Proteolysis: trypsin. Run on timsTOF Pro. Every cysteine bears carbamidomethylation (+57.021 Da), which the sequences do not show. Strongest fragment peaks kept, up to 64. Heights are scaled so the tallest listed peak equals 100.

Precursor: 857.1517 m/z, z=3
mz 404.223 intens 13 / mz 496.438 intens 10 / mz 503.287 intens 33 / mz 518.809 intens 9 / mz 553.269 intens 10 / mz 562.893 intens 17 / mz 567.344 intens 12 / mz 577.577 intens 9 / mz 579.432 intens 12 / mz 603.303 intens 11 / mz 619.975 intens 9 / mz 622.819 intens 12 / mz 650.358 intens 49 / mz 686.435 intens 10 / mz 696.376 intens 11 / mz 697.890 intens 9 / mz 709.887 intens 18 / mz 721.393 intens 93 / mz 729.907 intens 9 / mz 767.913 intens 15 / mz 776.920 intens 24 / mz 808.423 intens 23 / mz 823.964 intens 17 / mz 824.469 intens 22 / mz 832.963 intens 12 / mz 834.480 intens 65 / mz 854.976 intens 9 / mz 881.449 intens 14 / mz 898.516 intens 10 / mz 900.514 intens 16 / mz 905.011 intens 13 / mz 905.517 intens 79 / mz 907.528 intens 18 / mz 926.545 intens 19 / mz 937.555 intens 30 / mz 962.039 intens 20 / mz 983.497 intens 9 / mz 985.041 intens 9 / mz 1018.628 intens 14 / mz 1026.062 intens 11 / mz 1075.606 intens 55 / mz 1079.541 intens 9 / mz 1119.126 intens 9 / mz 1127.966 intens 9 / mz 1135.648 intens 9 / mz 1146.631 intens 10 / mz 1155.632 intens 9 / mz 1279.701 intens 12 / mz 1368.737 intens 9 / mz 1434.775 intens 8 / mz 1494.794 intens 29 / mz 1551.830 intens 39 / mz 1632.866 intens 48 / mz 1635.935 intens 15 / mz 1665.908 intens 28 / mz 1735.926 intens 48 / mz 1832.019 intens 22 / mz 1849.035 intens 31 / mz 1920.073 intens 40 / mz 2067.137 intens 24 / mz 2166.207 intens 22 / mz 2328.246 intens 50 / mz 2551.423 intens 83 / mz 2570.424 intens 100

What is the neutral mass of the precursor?
2568.433 Da. Working: subtract the proton mass 1.00728 from the m/z, then multiply by 3.

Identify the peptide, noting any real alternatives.
  LKPGVTLVEPTSGNTGIALAFVAASR (confidence 99%)

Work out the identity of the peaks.
404.223	y4
503.287	y5
650.358	y6
721.393	y7
834.480	y8
905.517	y9
1075.606	y11
1434.775	y15
1632.866	y17
881.449	y18++
2328.246	y24
937.555	b9
1494.794	b15
1551.830	b16
832.963	b17++
1849.035	b19
1920.073	b20
2067.137	b21
2166.207	b22
1119.126	b23++
808.423	y17-NH3++
1155.632	y24-H2O++
767.913	b16-NH3++
823.964	b17-H2O++
1832.019	b19-NH3
567.344	internal PGVTLV
824.469	b17-H2O++ iso1